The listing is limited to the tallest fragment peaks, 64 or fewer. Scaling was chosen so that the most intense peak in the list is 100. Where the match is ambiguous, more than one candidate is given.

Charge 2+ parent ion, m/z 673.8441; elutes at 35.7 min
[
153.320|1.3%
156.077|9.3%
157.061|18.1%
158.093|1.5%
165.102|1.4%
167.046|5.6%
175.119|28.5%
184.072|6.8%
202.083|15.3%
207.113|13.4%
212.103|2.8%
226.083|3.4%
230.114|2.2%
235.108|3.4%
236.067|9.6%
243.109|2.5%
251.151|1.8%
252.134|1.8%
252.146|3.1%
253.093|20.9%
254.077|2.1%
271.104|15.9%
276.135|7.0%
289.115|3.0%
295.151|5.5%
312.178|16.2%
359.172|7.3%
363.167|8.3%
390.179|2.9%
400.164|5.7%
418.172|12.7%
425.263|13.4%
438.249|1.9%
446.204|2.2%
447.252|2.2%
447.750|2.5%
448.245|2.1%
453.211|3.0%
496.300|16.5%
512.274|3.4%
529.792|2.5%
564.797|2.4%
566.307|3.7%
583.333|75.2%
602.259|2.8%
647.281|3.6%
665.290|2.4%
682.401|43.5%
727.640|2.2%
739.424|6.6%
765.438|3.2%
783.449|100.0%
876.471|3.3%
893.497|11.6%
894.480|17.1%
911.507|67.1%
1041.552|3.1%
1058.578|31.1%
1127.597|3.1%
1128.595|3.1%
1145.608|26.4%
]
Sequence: [+57.0215]-GSSFQTVSALHR
Confidence: 75%
Also possible: something unlisted (confidence 25%)
Observed mass: 1345.674 Da
Peak labels:
mz,ion
175.12,y1+
312.18,y2+
425.26,y3+
496.30,y4+
583.33,y5+
682.40,y6+
783.45,y7+
911.51,y8+
1058.58,y9+
529.79,y9++
1145.61,y10+
202.08,b2+
289.12,b3+
665.29,b6+
158.09,y1-NH3+
295.15,y2-NH3+
566.31,y5-NH3+
765.44,y7-H2O+
893.50,y8-H2O+
894.48,y8-NH3+
447.25,y8-H2O++
1041.55,y9-NH3+
1127.60,y10-H2O+
564.80,y10-NH3++
184.07,b2-H2O+
271.10,b3-H2O+
418.17,b4-H2O+
647.28,b6-H2O+
207.11,internal SF-CO
212.10,internal QT-H2O
230.11,internal QT
235.11,internal SF
251.15,internal LH
276.14,internal FQ
363.17,internal SFQ
447.75,y8-H2O++ 13C
1128.60,y10-H2O+ 13C

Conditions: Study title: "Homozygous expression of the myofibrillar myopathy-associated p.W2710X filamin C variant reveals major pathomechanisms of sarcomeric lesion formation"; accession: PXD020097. Origin (species): Mus musculus. Sample details: material: soleus muscle fiber sarcoplasm, laser-microdissected; extract: tryptic digest. Digestion enzyme: trypsin. MS used: Q Exactive.